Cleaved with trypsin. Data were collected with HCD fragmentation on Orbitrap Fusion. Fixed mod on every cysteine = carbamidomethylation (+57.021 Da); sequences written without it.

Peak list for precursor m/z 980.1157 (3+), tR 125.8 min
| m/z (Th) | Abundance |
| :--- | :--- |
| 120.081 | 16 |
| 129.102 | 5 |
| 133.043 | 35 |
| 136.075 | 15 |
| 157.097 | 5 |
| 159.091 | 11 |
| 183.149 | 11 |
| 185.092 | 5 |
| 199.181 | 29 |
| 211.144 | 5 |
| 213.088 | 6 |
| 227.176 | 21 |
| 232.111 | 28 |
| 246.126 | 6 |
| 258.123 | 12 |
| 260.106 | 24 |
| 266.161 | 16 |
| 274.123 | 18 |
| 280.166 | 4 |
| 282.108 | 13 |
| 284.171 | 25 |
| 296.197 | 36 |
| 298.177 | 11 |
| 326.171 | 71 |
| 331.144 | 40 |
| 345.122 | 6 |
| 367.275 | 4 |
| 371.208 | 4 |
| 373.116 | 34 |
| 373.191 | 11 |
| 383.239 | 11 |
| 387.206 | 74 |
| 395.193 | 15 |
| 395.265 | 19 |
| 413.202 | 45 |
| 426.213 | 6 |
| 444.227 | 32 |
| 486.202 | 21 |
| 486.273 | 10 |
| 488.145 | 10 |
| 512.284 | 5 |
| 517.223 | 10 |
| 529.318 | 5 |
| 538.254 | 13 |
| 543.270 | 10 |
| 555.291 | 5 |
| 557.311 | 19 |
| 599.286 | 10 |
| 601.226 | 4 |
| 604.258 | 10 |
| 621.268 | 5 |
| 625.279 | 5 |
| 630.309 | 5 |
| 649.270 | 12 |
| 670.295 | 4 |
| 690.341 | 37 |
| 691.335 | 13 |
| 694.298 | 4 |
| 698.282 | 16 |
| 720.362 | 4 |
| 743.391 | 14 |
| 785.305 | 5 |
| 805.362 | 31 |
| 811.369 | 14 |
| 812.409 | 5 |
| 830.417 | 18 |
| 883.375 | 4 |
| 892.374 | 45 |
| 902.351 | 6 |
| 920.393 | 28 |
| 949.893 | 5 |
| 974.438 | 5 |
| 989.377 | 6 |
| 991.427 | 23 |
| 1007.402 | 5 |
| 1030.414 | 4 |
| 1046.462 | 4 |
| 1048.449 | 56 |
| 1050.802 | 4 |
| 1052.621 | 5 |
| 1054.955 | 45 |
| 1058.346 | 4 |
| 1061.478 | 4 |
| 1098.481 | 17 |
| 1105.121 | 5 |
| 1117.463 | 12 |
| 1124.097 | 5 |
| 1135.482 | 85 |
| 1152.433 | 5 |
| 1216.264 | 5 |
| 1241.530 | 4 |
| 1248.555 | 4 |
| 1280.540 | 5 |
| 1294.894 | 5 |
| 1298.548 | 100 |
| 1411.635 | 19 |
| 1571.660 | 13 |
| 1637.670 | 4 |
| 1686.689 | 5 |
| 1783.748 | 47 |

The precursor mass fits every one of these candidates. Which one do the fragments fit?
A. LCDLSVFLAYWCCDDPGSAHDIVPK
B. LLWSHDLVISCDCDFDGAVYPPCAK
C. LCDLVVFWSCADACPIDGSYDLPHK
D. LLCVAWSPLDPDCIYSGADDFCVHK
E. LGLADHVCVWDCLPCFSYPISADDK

D, which is LLCVAWSPLDPDCIYSGADDFCVHK.

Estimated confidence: 99%
Fragment assignments:
mz,ion
284.171,y_2
383.239,y_3
543.270,y_4
690.341,y_5
805.362,y_6
920.393,y_7
991.427,y_8
1048.449,y_9
1135.482,y_10
1298.548,y_11
1411.635,y_12
1571.660,y_13
1686.689,y_14
1783.748,y_15
892.374,y_15 2+
949.893,y_16 2+
1054.955,y_18 2+
1098.481,y_19 2+
227.176,b_2
387.206,b_3
486.273,b_4
557.311,b_5
743.391,b_6
830.417,b_7
129.102,y_1-H2O
266.161,y_2-H2O
1117.463,y_10-H2O
1280.540,y_11-H2O
883.375,y_15-H2O 2+
812.409,b_7-H2O
199.181,a_2
529.318,a_5
974.438,p-NH3 3+
157.097,int SP-CO
183.149,int PL-CO
185.092,int SP
211.144,int PL
213.088,int DP
232.111,int CV-CO
246.126,int LC-CO
258.123,int AW
260.106,int CV
274.123,int LC
280.166,int SPL-H2O
298.177,int SPL
326.171,int PLD
331.144,int CVA
373.116,int PDC
373.191,int LCV
413.202,int SPLD
444.227,int LCVA
486.202,int PDCI
488.145,int DPDC
517.223,int CVAW
538.254,int PLDPD
698.282,int PLDPDC
120.081,imm(F)
133.043,imm(C(cam))
136.075,imm(Y)
159.091,imm(W)